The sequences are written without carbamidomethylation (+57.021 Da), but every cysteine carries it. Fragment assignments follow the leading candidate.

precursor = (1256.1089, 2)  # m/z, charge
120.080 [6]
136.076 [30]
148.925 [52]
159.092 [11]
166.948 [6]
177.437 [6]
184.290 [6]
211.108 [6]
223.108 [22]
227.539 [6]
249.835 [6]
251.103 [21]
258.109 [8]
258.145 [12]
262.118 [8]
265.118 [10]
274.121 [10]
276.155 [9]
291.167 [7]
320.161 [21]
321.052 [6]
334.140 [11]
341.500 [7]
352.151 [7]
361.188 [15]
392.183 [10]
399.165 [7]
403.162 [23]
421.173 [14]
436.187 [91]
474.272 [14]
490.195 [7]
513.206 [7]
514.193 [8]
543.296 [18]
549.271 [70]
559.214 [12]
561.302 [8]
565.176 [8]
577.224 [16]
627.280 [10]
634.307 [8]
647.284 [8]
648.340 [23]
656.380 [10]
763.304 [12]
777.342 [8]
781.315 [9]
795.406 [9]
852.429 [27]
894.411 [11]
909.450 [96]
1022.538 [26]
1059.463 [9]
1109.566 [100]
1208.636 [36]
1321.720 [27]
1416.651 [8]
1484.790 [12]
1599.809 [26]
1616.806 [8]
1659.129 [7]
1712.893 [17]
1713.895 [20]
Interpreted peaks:
mz,ion
276.155,y2
436.187,y3
549.271,y4
648.340,y5
795.406,y6
852.429,y7
909.450,y8
1022.538,y9
1109.566,y10
1208.636,y11
1321.720,y12
1484.790,y13
1599.809,y14
1712.893,y15
251.103,b2
352.151,b3
258.145,y2-H2O
334.140,b3-H2O
421.173,b4-H2O
781.315,b7-H2O
223.108,a2
262.118,internal GGF
265.118,internal YT
274.121,internal SW
361.188,internal GGFV
392.183,internal LDY
403.162,internal ICE
120.080,imm. F
136.076,imm. Y
159.092,imm. W
1713.895,y15 13C
Candidate sequences: {"SYTSSSWLDYLVSIGGFVICEK": "99%"}
Matched intensity: 71%; Bond coverage: 16 of 21; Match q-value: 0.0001; Order not shown by the fragments: S1-Y2, S4-W7, E21-K22

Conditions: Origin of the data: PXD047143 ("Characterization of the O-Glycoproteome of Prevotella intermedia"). Taxon: Prevotella intermedia ATCC 25611 = DSM 20706. Sample details: strain: ATCC 25611. Proteins were proteolysed with trypsin. Mass spectrometer used: Orbitrap Fusion Lumos.